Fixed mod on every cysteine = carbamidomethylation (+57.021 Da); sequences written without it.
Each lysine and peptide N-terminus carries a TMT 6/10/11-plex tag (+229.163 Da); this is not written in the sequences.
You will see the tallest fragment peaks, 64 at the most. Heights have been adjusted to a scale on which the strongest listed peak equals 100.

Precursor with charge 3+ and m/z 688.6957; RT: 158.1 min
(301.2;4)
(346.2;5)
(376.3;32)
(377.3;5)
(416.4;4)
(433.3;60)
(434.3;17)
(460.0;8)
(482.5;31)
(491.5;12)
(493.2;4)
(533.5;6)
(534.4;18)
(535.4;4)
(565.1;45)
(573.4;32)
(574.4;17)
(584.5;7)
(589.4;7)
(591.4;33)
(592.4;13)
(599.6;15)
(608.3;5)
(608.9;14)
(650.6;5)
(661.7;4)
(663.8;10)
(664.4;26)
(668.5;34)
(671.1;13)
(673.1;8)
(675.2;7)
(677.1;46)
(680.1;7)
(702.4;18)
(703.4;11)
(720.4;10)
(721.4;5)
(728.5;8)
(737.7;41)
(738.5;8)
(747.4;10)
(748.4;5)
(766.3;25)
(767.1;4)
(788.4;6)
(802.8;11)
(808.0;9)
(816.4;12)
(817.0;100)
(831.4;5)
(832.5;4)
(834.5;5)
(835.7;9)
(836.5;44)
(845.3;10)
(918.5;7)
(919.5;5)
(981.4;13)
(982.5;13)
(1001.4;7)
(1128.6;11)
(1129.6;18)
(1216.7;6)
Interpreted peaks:
376.3 y1
433.3 y2
534.4 y3
591.4 y4
720.4 y5
301.2 b1
584.5 b4
747.4 b5
834.5 b6
981.4 b7
491.5 b7++
1128.6 b8
565.1 b8++
608.3 b9++
673.1 b10++
737.7 b11++
766.3 b12++
816.4 b13++
845.3 b14++
573.4 y4-H2O
702.4 y5-H2O
918.5 y7-H2O
482.5 b7-H2O++
599.6 b9-H2O++
663.8 b10-H2O++
728.5 b11-H2O++
377.3 y1 13C
434.3 y2 13C
535.4 y3 13C
592.4 y4 13C
721.4 y5 13C
748.4 b5 13C
What it could be:
1. APSVYSFFSEEGTGK - very strong
Mods: only the fixed ones | Elemental formula: C89[13C]8H144N18[15N]2O29 | Mass error: +1.7 ppm | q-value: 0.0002 | Protein: Zinc finger protein 106 (ZNF106, Q9H2Y7) | Protein positions: 870-884 | Observed mass: 2063.065 Da | Residues the ladder does not order: P2-V4

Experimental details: The sample was prepared from Homo sapiens. Sample conditions: run type: fraction series; strain: Jurkat; material: cells; health: T-cell acute lymphoblastic leukemia cell line; time: 4 hours; tmt channels: vehicle (DMSO) x3, ALV1 1 µM, ALV2 1 µM; fraction: 9. Enzymatic digestion was performed using trypsin. Peptides were fragmented with CID and the spectra were recorded on Orbitrap Fusion Lumos. Fragment tolerance: 0.5 m/z.